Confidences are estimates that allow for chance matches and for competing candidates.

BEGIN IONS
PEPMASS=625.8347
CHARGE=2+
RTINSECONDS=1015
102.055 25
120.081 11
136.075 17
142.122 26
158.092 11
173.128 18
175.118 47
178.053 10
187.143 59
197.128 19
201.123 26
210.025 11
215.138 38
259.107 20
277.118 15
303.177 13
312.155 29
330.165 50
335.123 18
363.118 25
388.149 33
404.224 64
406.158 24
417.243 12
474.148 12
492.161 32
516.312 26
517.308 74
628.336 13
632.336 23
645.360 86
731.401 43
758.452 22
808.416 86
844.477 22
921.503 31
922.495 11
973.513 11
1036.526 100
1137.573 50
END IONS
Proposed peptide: ITDLYEVLQ(+0.98)R, 0.80
Neutral mass: 1249.655 Da
Annotation: 102.055 imm(E), 136.075 imm(Y), 158.092 y1-NH3, 175.118 y1, 187.143 a2, 197.128 b2-H2O, 215.138 b2, 312.155 b3-H2O, 330.165 b3, 417.243 y3, 516.312 y4, 645.360 y5, 808.416 y6, 921.503 y7, 1036.526 y8, 1137.573 y9

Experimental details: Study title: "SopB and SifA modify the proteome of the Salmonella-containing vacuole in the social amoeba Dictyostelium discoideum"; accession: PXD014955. The study covers Dictyostelium discoideum and Salmonella enterica subsp. enterica serovar Typhimurium str. 14028S. Recorded for this sample: fraction: gel slice 1. The protease here was trypsin. Peptides were fragmented with HCD and the spectra were recorded on Q Exactive.